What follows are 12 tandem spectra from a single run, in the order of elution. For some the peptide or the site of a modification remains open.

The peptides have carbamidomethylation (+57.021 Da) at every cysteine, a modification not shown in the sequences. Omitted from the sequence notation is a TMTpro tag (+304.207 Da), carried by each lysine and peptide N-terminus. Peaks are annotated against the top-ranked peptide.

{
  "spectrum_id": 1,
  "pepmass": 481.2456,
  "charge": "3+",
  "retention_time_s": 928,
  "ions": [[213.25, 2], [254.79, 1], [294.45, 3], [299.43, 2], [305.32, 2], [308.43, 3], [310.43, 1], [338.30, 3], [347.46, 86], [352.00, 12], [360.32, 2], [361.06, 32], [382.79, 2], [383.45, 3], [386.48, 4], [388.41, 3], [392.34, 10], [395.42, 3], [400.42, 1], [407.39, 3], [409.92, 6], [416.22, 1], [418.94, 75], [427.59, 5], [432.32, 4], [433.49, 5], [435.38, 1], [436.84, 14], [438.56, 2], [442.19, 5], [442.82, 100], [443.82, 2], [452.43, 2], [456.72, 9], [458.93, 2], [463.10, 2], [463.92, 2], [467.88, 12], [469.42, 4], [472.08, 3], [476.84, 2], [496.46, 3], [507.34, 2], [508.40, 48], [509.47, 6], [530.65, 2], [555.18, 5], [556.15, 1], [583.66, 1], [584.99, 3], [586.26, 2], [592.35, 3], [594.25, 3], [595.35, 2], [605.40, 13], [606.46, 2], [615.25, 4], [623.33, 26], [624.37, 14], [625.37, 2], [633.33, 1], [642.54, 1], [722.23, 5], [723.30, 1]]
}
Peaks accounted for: y2 +GK = 508.40; y3 +D = 623.33; b1 +S = 392.34; b2 +Y = 555.18; b3 +S[+79.9663] = 722.23; b5++ +PD = 467.88; y3-H2O = 605.40; y6-H3PO4++ = 476.84; b5-H3PO4++ = 418.94; y4-H2O++ or y4-NH3++ = 352.00; y4++ or b4-H3PO4++ = 361.06; y2 iso1 = 509.47; b2 iso1 = 556.15; y3-H2O iso1 = 606.46; b3 iso1 = 723.30
Best candidate: SYS[+79.9663]PDGK, 0.90
Modifications: phosphorylation on S3; Share of listed intensity explained: 43%; Cleavages seen: 5 of 6

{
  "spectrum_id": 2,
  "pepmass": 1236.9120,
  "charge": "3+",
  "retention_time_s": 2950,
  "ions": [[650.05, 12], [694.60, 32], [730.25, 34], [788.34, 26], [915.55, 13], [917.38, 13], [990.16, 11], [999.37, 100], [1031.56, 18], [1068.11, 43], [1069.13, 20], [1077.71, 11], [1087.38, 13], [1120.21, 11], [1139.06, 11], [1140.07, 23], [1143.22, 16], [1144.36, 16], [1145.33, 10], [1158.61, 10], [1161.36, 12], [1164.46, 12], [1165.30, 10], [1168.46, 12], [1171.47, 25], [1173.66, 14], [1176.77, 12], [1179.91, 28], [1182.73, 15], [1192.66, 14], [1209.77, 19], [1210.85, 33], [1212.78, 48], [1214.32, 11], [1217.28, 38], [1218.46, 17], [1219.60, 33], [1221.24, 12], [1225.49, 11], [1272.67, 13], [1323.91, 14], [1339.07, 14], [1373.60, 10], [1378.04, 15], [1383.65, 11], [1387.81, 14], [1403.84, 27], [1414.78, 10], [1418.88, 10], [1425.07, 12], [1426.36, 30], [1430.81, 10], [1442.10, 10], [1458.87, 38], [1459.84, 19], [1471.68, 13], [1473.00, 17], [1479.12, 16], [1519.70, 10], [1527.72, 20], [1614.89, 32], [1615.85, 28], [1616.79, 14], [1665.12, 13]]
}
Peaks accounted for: y6 = 788.34; y7 +E = 917.38; y10 +ELL = 1272.67; y12 +AQ = 1471.68; y19++ = 999.37; y22++ +ASS[+79.9663] = 1161.36; b10 = 1158.61; b13 +SAA = 1387.81; b13++ = 694.60; b14 +A = 1458.87; b14++ = 730.25; y11-NH3 = 1383.65; b16-H3PO4 = 1614.89; a14 = 1430.81; b14 iso1 = 1459.84; b16-H3PO4 iso1 = 1615.85
Best candidate: RPAASSAAAASAAASS[+79.9663]PAGGGGEAQELLEHCGVCR, 0.80; else RPAASSAAAASAAAS[+79.9663]SPAGGGGEAQELLEHCGVCR, 0.05
Taxon: Mus musculus

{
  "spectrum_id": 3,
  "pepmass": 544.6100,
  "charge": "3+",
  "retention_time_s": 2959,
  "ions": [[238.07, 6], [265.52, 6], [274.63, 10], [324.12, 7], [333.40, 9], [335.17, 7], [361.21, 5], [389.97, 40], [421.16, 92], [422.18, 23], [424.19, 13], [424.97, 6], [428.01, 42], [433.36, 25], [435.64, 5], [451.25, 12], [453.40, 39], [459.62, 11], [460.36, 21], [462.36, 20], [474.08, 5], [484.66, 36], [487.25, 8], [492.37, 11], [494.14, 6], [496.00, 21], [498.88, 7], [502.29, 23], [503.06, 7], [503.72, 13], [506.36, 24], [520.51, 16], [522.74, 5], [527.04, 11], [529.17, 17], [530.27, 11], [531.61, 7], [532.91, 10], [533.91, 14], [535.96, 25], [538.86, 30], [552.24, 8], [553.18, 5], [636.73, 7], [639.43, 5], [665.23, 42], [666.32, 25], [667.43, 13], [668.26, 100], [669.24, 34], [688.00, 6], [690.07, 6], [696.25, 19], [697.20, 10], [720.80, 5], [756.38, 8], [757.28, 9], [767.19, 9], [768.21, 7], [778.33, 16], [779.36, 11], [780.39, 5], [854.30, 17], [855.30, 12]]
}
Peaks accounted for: y3 +SVR = 361.21; y5 +PA = 529.17; y6 +S[+79.9663] = 696.25; y7 +A = 767.19; y8 +S = 854.30; y8++ = 428.01; y9++ +L = 484.66; b3 +CSL = 665.23; b4 +L = 778.33; y7-H3PO4++ = 335.17; b6-H2O++ = 459.62; prec-H2O+++ = 538.86; y6 iso1 = 697.20; y8 iso1 = 855.30
Best candidate: CSLLSAS[+79.9663]PASVR, 0.98
Modifications: phosphorylation on S7; Share of listed intensity explained: 25%; Cleavages seen: 6 of 11; Taxon: Mus musculus

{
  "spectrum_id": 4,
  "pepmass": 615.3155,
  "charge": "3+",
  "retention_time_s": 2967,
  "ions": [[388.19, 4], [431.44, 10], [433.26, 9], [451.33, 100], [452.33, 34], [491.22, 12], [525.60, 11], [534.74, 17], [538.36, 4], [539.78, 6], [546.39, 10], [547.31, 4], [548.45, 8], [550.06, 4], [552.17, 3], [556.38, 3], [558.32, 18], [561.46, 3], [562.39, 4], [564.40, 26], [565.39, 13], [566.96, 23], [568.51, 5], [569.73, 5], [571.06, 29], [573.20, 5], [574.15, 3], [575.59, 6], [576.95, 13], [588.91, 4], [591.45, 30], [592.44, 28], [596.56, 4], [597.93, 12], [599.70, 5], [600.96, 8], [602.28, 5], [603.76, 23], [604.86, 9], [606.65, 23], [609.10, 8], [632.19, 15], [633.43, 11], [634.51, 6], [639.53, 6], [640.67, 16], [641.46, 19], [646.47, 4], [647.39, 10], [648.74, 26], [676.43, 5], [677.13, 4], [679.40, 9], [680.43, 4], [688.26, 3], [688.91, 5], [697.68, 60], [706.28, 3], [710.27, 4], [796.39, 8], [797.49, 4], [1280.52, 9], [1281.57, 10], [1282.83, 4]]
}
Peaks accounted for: y1 +K = 451.33; y2 +L = 564.40; y3 +D = 679.40; y7++ = 606.65; y9++ +LS = 706.28; b2 +QL = 546.39; b4 +SY = 796.39; b6++ +S[+79.9663]D = 539.78; b8 +SD = 1280.52; b9++ +L = 697.68; y8-NH3 = 1281.57; y8-H3PO4++ = 600.96; b6-H3PO4++ = 491.22; b7-H3PO4++ = 534.74; b9-H3PO4++ = 648.74; b1 or b5-H3PO4++ = 433.26; b8++ or y8-H2O++ = 640.67; y1 iso1 = 452.33; b2 iso1 = 547.31; y3 iso1 = 680.43; b4 iso1 = 797.49
Best candidate: QLSYS[+79.9663]DSDLK, 0.85; else QLSYSDS[+79.9663]DLK, 0.05; else QLSY[+79.9663]SDSDLK, 0.05
Modifications: phosphorylation on S5; Share of listed intensity explained: 50%; Cleavages seen: 8 of 9; Taxon: Mus musculus

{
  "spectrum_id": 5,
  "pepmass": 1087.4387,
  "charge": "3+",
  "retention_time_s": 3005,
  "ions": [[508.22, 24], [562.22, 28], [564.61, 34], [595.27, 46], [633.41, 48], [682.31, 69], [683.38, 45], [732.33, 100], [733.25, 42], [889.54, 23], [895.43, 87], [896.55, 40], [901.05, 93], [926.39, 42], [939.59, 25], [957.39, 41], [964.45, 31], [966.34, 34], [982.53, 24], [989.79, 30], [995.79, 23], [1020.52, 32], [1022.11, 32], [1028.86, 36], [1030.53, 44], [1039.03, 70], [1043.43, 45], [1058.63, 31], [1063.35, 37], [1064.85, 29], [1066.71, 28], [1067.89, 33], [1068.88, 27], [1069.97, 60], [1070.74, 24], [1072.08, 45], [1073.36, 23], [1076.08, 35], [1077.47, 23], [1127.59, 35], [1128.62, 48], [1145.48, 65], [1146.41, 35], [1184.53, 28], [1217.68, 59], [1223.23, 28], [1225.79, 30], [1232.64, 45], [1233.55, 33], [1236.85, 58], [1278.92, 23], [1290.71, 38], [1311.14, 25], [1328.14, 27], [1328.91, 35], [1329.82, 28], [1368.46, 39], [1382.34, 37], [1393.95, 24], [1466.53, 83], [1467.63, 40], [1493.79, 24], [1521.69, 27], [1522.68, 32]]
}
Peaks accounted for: y4 = 508.22; y5 +S = 595.27; y6 +S = 682.31; y8 +DE = 926.39; y12 = 1466.53; y18++ = 1058.63; b3 +SAV = 562.22; b4 +A = 633.41; b6 +VY = 895.43; b7 +S = 982.53; b9 +YS = 1232.64; b11 +CE = 1521.69; b19++ = 1225.79; b8-H2O = 1127.59; b22-H3PO4++ = 1328.14; a11 = 1493.79; b6 iso1 = 896.55; b9 iso1 = 1233.55; y12 iso1 = 1467.63; b11 iso1 = 1522.68
Best candidate: SAVAVYSYSCEGSEDES[+79.9663]EDESSFEGR, 0.60; else SAVAVYSYSCEGS[+79.9663]EDESEDESSFEGR, 0.35
Taxon: Mus musculus

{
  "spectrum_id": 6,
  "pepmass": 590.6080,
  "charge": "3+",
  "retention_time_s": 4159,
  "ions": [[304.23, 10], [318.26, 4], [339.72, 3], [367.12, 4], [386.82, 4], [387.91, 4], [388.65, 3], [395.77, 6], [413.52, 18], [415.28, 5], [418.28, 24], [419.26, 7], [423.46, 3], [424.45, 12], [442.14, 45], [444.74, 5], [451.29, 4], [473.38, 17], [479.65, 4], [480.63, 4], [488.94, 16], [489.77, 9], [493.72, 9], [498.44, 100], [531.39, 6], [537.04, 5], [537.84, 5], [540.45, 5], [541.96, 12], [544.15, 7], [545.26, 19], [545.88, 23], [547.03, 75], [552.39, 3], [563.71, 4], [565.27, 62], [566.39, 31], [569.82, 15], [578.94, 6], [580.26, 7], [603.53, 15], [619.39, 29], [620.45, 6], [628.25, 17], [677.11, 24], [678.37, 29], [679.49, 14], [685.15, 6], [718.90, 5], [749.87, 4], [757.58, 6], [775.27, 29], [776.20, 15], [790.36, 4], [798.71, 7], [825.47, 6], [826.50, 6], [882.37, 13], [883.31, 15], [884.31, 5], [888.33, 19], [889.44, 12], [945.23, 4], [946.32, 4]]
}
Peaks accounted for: y2 +ER = 304.23; y3 +N = 418.28; y4 +F = 565.27; y5 +I = 678.37; y6 +M[+15.9949] = 825.47; y6++ = 413.52; y7 +G = 882.37; y7++ = 442.14; y8++ +L = 498.44; b4 = 775.27; b5 +L = 888.33; b6++ +G = 473.38; b7++ +M[+15.9949] = 547.03; b8++ +I = 603.53; b9++ +F = 677.11; b5-H3PO4 = 790.36; b6-H3PO4++ = 424.45; b3-H2O or b9-H3PO4++ = 628.25; y3 iso1 = 419.26; y5 iso1 = 679.49; b4 iso1 = 776.20; b5 iso1 = 889.44
Best candidate: SS[+79.9663]SELGM[+15.9949]IFNER, 0.40; else SSS[+79.9663]ELGM[+15.9949]IFNER, 0.30; else S[+79.9663]SSELGM[+15.9949]IFNER, 0.25
Taxon: Mus musculus

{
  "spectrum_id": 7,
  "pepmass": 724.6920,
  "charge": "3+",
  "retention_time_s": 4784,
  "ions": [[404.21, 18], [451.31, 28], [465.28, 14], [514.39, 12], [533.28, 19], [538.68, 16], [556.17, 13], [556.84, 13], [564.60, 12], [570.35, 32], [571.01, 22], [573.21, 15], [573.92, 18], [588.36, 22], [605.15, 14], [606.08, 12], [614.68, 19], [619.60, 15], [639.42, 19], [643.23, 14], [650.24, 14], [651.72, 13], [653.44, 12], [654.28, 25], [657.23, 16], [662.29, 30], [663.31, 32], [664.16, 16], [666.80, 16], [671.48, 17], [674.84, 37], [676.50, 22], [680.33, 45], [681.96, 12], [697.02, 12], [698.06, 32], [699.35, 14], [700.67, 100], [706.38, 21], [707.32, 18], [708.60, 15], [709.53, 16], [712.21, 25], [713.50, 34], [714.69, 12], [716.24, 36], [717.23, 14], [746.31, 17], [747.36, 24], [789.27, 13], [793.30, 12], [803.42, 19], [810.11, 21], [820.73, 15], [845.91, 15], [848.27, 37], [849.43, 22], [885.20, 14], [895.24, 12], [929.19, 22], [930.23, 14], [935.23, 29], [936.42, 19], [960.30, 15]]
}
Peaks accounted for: y3 +TQR = 404.21; y4 +E = 533.28; y5 +E = 662.29; y6 +W = 848.27; y9++ +PLS = 573.21; b3 +GLL = 588.36; b5 +SQ = 803.42; b10++ = 663.31; b9-H3PO4++ or b3-H2O = 570.35
Best candidate: GLLSQGS[+79.9663]PLSWEETQR, 0.80; else GLLS[+79.9663]QGSPLSWEETQR, 0.15

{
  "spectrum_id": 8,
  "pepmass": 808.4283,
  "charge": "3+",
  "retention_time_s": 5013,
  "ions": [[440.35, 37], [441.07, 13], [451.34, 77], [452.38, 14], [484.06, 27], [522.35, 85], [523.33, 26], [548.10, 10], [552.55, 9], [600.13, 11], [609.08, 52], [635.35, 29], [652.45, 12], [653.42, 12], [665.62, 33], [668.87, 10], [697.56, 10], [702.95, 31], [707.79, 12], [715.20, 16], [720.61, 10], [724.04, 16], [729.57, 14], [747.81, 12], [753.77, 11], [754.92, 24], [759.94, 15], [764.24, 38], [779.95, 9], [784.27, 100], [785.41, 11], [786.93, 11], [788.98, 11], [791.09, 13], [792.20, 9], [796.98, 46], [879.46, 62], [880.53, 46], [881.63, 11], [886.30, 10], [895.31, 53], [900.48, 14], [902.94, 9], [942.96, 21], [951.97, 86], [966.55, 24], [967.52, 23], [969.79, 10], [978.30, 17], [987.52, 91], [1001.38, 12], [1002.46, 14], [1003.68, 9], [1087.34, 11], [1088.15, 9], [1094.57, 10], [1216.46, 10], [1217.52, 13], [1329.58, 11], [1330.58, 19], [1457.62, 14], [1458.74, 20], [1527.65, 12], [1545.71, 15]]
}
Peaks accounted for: y1 +K = 451.34; y2 +A = 522.35; y3 +L = 635.35; y5 +PF = 879.46; y5++ = 440.35; y6 +S = 966.55; y7 +Q = 1094.57; y9++ +EL = 668.87; b7 = 1087.34; b8 +E = 1216.46; b8++ = 609.08; b9 +L = 1329.58; b9++ = 665.62; b10 +Q = 1457.62; b10++ = 729.57; b13++ +SPF = 895.31; b11-NH3 = 1527.65; b14-H3PO4++ = 902.94; b11-H3PO4++ or y10-H2O++ = 724.04; y1 iso1 = 452.38; y2 iso1 = 523.33; b7 iso1 = 1088.15
Best candidate: TTSS[+79.9663]PTQELQSPFLAK, 0.65; else TTS[+79.9663]SPTQELQSPFLAK, 0.20; else TT[+79.9663]SSPTQELQSPFLAK, 0.05

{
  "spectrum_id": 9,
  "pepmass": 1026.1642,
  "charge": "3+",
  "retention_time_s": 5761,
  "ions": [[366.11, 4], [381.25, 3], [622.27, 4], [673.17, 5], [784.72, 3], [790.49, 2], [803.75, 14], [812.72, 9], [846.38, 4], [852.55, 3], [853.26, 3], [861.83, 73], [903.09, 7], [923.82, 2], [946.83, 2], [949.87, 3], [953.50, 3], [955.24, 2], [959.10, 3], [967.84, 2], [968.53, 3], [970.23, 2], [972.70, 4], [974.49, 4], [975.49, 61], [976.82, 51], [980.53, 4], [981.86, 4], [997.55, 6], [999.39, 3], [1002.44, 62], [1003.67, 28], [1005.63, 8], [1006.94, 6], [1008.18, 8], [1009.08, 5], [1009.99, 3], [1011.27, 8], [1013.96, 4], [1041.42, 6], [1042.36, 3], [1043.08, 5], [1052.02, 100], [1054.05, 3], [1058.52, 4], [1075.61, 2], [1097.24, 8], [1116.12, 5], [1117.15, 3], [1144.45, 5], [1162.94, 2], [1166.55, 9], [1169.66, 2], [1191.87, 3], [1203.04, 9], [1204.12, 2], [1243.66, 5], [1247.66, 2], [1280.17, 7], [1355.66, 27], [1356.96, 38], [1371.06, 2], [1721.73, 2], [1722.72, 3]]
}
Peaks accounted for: y9 = 1002.44; y16 = 1721.73; y16++ = 861.83; y21++ = 1116.12; b5 = 846.38; b6 +E = 975.49; b8 +PP = 1169.66; b10 +GE = 1355.66; b23-H2O++ = 1356.96; b13++ or y15-H2O++ = 803.75; y15++ or y16-H3PO4++ = 812.72
Best candidate: LLDSLEPPGEPGPSTS[+79.9663]IPENDTVDGR, 0.45; else LLDSLEPPGEPGPS[+79.9663]TSIPENDTVDGR, 0.25; else LLDSLEPPGEPGPST[+79.9663]SIPENDTVDGR, 0.20
Taxon: Mus musculus

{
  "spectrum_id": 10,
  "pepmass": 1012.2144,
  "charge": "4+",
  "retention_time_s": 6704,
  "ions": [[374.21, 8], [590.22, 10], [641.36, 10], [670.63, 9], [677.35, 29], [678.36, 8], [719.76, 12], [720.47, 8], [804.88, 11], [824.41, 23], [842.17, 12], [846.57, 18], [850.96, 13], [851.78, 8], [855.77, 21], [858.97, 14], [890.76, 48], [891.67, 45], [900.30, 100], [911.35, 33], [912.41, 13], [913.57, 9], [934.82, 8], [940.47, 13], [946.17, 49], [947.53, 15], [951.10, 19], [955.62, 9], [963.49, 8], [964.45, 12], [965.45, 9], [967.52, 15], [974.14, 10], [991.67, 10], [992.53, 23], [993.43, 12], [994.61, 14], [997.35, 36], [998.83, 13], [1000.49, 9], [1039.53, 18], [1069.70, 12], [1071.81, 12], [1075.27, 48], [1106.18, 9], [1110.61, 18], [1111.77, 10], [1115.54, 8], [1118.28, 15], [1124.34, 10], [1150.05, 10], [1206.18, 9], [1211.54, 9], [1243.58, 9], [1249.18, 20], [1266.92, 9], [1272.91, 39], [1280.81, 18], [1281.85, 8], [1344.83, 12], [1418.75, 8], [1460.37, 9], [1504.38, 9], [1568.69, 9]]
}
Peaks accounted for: y4 = 374.21; y6 +TD = 590.22; y7 +S = 677.35; y8 +F = 824.41; y9 +S = 911.35; y10 +Q = 1039.53; y12 +TA = 1211.54; y28+++ = 992.53; b17++ = 1071.81; b21++ = 1280.81; b22++ +Q = 1344.83; b25++ +FTA = 1504.38; b26++ +Q = 1568.69; b14-H3PO4++ = 850.96; b18-H2O++ = 1106.18; b20-H2O++ = 1206.18; b14++ or y17-H2O++ = 900.30; y11 or b8-H3PO4 = 1110.61; y7 iso1 = 678.36; y9 iso1 = 912.41
Best candidate: STST[+79.9663]PNVHMVSTTAPMDSSLMQFTAQSFSTDAAGR, 0.35; else STS[+79.9663]TPNVHMVSTTAPMDSSLMQFTAQSFSTDAAGR, 0.15; else STSTPNVHMVS[+79.9663]TTAPMDSSLMQFTAQSFSTDAAGR, 0.10; else S[+79.9663]TSTPNVHMVSTTAPMDSSLMQFTAQSFSTDAAGR, 0.10

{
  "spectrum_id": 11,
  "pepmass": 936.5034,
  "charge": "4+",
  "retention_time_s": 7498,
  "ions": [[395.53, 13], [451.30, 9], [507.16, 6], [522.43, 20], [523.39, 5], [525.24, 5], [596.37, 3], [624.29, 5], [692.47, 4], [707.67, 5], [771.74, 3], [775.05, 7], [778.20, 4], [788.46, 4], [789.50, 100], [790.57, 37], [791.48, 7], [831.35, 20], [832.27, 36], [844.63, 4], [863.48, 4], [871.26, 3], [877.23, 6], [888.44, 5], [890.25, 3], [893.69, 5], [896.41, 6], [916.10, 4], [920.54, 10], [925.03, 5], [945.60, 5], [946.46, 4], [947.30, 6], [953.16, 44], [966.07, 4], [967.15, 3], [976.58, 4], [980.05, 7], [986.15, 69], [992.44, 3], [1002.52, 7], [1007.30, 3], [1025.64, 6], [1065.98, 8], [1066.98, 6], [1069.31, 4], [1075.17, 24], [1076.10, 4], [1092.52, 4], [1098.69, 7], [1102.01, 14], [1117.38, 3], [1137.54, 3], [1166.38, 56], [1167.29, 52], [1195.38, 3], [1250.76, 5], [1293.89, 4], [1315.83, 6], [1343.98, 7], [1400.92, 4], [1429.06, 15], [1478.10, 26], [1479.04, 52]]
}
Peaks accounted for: y1 +K = 451.30; y2 +A = 522.43; y4 +GL = 692.47; y5 +P = 789.50; y5++ = 395.53; y6 +V = 888.44; y7 +G = 945.60; y11 = 1315.83; y25++ = 1400.92; b14++ = 966.07; b16++ +AE = 1065.98; b17++ +A = 1102.01; b18++ +E = 1166.38; b25++ = 1478.10; b18-H3PO4++ = 1117.38; b25-H3PO4++ = 1429.06; b11++ or b12-H3PO4++ = 831.35; y2 iso1 = 523.39; y5 iso1 = 790.57; y7 iso1 = 946.46
Best candidate: WQRPAS[+79.9663]PPPFLPATAEAEPAEGLGVPGLAK, 0.95; else WQRPASPPPFLPAT[+79.9663]AEAEPAEGLGVPGLAK, 0.05
Modifications: phosphorylation on S6; Share of listed intensity explained: 44%; Cleavages seen: 12 of 29; Taxon: Mus musculus

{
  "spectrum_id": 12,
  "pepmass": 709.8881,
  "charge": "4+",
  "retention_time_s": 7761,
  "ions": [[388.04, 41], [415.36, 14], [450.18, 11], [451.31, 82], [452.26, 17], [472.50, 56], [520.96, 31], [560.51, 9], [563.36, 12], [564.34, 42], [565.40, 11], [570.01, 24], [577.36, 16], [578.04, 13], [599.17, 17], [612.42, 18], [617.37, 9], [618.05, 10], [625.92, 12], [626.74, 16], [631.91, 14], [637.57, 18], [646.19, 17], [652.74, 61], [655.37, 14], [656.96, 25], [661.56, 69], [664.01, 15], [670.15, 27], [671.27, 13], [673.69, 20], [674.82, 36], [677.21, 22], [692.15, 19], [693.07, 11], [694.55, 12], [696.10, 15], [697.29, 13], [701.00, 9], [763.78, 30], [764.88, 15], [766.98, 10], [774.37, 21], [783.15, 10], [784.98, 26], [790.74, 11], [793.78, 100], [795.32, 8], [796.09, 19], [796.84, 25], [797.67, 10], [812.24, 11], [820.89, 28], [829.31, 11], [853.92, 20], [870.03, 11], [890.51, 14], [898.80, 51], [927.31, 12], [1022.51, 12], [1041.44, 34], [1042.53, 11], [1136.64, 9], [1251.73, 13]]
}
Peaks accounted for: y1 +K = 451.31; y2 +L = 564.34; y4 +PL = 774.37; y4++ = 388.04; y9++ = 652.74; y12++ +PLA = 793.78; y14++ +PL = 898.80; b5 = 927.31; b6 +N = 1041.44; b8 +PL = 1251.73; b9++ +P = 674.82; b11++ +LA = 766.98; y1 iso1 = 452.26; y2 iso1 = 565.40; b6 iso1 = 1042.53
Best candidate: NEVS[+79.9663]LNPLPLATEEGNPLLK, 0.90
Modifications: phosphorylation on S4; Share of listed intensity explained: 38%; Cleavages seen: 8 of 19; Taxon: Mus musculus

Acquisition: Species: Mus musculus. Recorded for this sample: strain: Collaborative Cross strains (mixed in multiplex); material: kidney; treatment: fasted 6 hours; extract: Fe-NTA phosphopeptide enrichment; multiplexed samples: male and female mice of 58 Collaborative Cross strains plus pooled reference. Digestion protease: trypsin. Fragmentation was carried out by CID. The fragment scans are low resolution (about ±0.5 m/z).